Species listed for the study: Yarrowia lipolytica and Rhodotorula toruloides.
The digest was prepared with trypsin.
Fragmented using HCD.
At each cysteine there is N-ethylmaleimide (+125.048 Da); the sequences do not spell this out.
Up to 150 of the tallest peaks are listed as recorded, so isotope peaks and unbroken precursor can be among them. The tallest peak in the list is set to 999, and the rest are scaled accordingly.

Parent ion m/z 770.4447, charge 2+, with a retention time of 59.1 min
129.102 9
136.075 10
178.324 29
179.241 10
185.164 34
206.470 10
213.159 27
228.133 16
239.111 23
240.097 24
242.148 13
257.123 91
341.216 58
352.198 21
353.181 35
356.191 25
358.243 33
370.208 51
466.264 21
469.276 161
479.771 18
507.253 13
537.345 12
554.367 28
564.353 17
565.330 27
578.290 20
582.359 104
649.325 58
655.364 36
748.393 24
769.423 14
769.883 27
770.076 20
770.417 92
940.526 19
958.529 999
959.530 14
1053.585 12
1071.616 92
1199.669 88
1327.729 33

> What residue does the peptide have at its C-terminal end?
Arginine [R].

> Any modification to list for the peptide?
No, nothing to report.

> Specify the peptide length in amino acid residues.
The peptide is 15 residues long.

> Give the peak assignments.
| m/z | ion |
|---|---|
| 507.25 | y5 |
| 578.29 | y6 |
| 649.33 | y7 |
| 748.39 | y8 |
| 958.53 | y10 |
| 479.77 | y10++ |
| 1071.62 | y11 |
| 1199.67 | y12 |
| 1327.73 | y13 |
| 213.16 | b2 |
| 341.22 | b3 |
| 469.28 | b4 |
| 582.36 | b5 |
| 940.53 | y10-H2O |
| 655.36 | y13-H2O++ |
| 564.35 | b5-H2O |
| 565.33 | b5-NH3 |
| 185.16 | a2 |
| 554.37 | a5 |
| 228.13 | internal VQ |
| 242.15 | internal QI |
| 257.12 | internal QQ |
| 356.19 | internal VQQ |
| 370.21 | internal QQI |
| 959.53 | y10 isotope |

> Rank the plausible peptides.
IVQQIPLVAASSASR (confidence 99%)

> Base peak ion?
The ion at m/z 958.529 is y10, corresponding to the last 10 residues (PLVAASSASR), charge 1+.

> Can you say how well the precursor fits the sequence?
The mass error is -2.1 ppm, as the calculated m/z is 770.4463.